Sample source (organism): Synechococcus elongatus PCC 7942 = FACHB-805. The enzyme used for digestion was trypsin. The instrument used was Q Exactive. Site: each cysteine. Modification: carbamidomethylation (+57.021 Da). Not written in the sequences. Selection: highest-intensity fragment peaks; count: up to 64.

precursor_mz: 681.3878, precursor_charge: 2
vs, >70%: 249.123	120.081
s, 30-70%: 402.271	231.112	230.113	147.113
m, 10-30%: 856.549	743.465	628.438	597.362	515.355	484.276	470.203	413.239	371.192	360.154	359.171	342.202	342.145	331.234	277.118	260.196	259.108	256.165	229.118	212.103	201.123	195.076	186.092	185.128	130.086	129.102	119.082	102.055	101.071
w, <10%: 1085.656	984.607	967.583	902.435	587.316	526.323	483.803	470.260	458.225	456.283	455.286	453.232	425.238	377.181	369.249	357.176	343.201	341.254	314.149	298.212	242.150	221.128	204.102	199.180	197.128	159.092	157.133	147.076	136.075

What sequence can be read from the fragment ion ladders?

Neutral precursor mass: 1360.761 Da, from m/z 681.3878 at charge 2+.

y ions, from the C-terminus, starting at water plus a proton (19.018):
y1 147.113: +128.095 = K
y2 260.196: +113.083 = L/I
y3 331.234: +71.038 = A
y4 402.271: +71.037 = A
y5 515.355: +113.084 = L/I
y6 628.438: +113.083 = L/I
y7 743.465: +115.027 = D
y8 856.549: +113.084 = L/I
y9 984.607: +128.058 = Q
y10 1085.656: +101.049 = T
Step from the last y ion to MH+: 276.11 = maybe E + F; order not shown

Reading, N- to C-terminus: <276.11>TQLDLLAALK (unresolved stretches are given as masses). L stands for leucine or isoleucine, which have the same mass.

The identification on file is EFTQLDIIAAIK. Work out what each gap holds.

276.11: EF, 276.111 by calculation
Total: 1360.760 Da calculated, 1360.761 Da from the precursor.

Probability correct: 99%
Peaks accounted for: {"101.071": "immonium Q", "102.055": "a1", "120.081": "immonium F", "129.102": "y1-H2O", "130.086": "y1-NH3", "147.113": "y1", "157.133": "internal IA-CO", "185.128": "internal IA", "201.123": "internal LD-CO", "212.103": "internal TQ-H2O", "229.118": "internal LD", "230.113": "internal TQ", "242.150": "internal QL", "249.123": "a2", "256.165": "internal IAA", "259.108": "b2-H2O", "260.196": "y2", "277.118": "b2", "298.212": "internal IIA", "331.234": "y3", "342.202": "internal LDI", "357.176": "internal QLD", "359.171": "internal FTQ-H2O", "360.154": "b3-H2O", "369.249": "internal IIAA", "377.181": "internal FTQ", "402.271": "y4", "413.239": "internal DIIA", "455.286": "internal LDII", "458.225": "internal TQLD", "470.260": "internal QLDI", "483.803": "y9-H2O++", "515.355": "y5", "628.438": "y6", "743.465": "y7", "856.549": "y8", "967.583": "y9-NH3", "984.607": "y9", "1085.656": "y10"}